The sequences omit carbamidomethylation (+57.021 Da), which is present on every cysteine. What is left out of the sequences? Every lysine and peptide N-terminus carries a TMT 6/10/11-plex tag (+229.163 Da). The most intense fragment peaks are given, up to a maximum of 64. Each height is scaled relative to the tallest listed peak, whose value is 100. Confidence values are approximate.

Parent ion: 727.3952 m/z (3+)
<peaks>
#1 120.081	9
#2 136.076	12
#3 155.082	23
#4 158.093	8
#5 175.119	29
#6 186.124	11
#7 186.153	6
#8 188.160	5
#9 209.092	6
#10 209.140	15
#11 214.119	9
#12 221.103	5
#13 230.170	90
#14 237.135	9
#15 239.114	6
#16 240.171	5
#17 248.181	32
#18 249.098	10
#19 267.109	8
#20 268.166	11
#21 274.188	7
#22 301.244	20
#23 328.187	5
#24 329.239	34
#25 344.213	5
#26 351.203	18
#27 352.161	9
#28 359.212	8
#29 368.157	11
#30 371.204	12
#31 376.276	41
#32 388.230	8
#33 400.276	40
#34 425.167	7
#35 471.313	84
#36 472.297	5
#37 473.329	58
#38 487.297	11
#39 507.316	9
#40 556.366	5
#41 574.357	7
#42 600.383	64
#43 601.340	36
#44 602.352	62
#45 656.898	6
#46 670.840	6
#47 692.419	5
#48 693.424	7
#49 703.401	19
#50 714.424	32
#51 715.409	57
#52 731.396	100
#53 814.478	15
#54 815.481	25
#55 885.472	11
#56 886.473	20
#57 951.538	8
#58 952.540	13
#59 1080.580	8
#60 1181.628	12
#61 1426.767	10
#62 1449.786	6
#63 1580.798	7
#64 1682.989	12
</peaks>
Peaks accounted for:
* 376.276 = y1 +K
* 473.329 = y2 +P
* 359.212 = b1 +E
* 472.297 = b2 +L
* 601.340 = b3 +E
* 714.424 = b4 +L
* 556.366 = y3-H2O
* 693.424 = y4-H2O
* 230.170 = cleaved tag
Peptide call: ELELPPDDSLMHTPK
Confidence: 0.80
Precursor neutral mass: 2179.164 Da

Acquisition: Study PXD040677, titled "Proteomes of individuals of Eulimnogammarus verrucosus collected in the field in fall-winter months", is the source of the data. The sample: organism: Eulimnogammarus verrucosus; material: whole body; setting: lake littoral, field collected. Cleaved with trypsin. MS used: Q Exactive HF. The software merged each recognised isotope cluster into one peak at charge 1.